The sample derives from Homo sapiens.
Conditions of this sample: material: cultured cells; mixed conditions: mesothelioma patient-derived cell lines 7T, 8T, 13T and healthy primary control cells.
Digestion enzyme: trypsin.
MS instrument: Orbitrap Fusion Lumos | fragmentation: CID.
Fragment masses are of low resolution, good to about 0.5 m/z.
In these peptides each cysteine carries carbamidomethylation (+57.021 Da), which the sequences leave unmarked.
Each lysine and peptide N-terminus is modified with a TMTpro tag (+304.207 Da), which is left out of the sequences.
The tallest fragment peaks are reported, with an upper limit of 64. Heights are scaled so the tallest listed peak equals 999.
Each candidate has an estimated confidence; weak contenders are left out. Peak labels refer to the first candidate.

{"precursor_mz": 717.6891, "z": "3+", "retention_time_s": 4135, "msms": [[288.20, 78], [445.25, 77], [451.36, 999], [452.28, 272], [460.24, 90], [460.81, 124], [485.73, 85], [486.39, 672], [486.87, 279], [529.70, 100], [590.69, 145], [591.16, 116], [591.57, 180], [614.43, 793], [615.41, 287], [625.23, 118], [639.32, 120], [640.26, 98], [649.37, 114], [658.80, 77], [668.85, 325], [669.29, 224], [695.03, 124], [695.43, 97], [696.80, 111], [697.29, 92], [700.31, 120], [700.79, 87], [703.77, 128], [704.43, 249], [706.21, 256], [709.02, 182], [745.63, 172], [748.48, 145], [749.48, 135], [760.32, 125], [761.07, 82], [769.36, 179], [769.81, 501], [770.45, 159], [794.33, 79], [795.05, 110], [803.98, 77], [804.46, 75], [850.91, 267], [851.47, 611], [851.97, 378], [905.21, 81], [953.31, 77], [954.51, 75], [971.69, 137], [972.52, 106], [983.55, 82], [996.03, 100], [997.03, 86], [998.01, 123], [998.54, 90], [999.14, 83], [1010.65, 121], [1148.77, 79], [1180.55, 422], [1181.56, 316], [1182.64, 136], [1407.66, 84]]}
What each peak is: {"451.36": "y1", "452.28": "y1 iso1", "486.39": "y5 2+", "529.70": "y6 2+", "590.69": "b8 2+", "614.43": "y2", "615.41": "y2 iso1", "639.32": "b9 2+", "649.37": "b3", "695.03": "b10-H2O 2+", "703.77": "b10 2+", "748.48": "b4", "769.81": "b11 2+", "850.91": "b12 2+", "971.69": "y5", "972.52": "y5 iso1", "1180.55": "b8", "1181.56": "b8 iso1"}
Assignment: NMVVDDDSPEMYK
How sure: 0.99
Modified residues: only the fixed ones
Chemical formula: C80[13C]14H149N17[15N]4O31S2
Matched intensity: 47%
Bond coverage: 8 of 12
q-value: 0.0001
Observed mass: 2150.045 Da